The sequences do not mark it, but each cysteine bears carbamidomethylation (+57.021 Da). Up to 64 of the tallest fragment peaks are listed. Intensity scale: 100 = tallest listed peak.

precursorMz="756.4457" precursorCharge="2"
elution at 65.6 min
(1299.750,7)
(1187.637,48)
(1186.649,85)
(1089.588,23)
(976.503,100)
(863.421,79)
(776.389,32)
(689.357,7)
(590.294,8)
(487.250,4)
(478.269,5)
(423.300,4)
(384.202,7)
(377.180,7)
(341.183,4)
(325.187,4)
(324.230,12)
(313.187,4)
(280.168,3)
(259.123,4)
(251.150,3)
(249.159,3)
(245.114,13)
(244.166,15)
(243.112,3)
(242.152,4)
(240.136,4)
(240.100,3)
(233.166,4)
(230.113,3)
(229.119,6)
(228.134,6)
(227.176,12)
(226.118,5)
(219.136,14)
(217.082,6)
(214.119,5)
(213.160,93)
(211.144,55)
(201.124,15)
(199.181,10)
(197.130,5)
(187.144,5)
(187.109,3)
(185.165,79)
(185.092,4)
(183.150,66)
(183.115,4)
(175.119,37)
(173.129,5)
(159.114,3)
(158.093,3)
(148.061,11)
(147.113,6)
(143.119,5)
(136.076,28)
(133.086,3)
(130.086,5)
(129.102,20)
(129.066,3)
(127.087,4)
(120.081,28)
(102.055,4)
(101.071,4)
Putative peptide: VIIPLLSSVNVSDR
Conf.: confident
Monoisotopic mass: 1510.8719 Da | Precursor error: +3.3 ppm | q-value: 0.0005 | Protein: Serine/threonine-protein phosphatase 6 regulatory ankyrin repeat subunit B (Ankrd44, B2RXR6) | Protein's organism: Mus musculus | Specificity: one end was not made by the enzyme
Assignments:
175.12: y1
377.18: y3
590.29: y5
689.36: y6
776.39: y7
863.42: y8
976.50: y9
1089.59: y10
1186.65: y11
213.16: b2
423.30: b4
158.09: y1-NH3
185.17: a2
159.11: internal SV-CO
173.13: internal LS-CO
183.12: internal LS-H2O
183.15: internal IP-CO
187.11: internal SV
199.18: internal II-CO
201.12: internal LS
211.14: internal IP
214.12: internal VN
227.18: internal II
313.19: internal VNV
324.23: internal IIP

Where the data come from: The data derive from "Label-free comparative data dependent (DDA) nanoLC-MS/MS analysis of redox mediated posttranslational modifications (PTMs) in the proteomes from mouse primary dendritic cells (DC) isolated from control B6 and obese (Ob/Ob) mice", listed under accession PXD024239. Sample source (organism): Mus musculus. The peptides come from proteins digested with trypsin. Instrument: Q Exactive HF.